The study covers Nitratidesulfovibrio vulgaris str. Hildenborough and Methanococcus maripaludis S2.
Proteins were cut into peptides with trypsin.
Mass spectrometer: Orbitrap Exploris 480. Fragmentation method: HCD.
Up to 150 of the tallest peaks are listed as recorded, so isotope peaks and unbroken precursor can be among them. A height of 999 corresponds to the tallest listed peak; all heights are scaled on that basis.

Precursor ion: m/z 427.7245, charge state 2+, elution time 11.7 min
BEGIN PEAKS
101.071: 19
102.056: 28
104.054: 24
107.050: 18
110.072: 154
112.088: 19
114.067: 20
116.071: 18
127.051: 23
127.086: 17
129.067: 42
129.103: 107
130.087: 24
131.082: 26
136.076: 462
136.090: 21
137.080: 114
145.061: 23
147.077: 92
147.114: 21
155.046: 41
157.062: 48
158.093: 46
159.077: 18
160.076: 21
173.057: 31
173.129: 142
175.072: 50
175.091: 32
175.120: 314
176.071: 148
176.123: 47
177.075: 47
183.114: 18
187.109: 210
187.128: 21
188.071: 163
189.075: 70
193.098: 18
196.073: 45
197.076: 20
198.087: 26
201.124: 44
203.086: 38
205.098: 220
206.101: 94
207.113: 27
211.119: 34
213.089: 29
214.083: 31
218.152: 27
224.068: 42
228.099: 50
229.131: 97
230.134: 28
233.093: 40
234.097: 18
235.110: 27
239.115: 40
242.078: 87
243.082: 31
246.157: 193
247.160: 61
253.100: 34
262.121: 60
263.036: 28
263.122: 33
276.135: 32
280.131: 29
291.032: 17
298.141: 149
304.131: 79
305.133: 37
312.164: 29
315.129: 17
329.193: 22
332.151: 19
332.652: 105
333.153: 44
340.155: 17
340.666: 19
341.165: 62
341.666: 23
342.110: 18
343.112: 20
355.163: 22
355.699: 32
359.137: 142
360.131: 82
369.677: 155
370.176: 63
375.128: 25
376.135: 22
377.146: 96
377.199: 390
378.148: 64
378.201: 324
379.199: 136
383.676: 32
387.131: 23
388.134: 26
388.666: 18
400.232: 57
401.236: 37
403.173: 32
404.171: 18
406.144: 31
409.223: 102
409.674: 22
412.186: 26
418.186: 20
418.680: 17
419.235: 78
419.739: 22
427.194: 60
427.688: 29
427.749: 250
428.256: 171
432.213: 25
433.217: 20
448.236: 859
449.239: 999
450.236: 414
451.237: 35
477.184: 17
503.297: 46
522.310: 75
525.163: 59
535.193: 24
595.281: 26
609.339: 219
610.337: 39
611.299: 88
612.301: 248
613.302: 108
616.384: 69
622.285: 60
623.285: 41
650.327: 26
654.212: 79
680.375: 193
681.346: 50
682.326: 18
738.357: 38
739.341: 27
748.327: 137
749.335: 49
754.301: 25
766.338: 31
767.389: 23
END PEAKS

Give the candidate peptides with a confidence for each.
  SSASLYAR 0.99

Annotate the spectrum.
112.09 imm R-NH3; 136.08 imm Y; 137.08 imm Y iso1; 147.08 a2; 157.06 b2-H2O; 158.09 y1-NH3; 175.07 b2; 175.12 y1; 176.12 y1 iso1; 228.10 b3-H2O; 229.13 y2-NH3; 230.13 y2-NH3 iso1; 246.16 y2; 247.16 y2 iso1; 315.13 b4-H2O; 409.22 y3; 522.31 y4; 609.34 y5; 610.34 y5 iso1; 680.38 y6

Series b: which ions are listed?
b2.

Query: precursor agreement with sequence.
Taking 427.7220 as the calculated m/z, the error equals +5.9 ppm.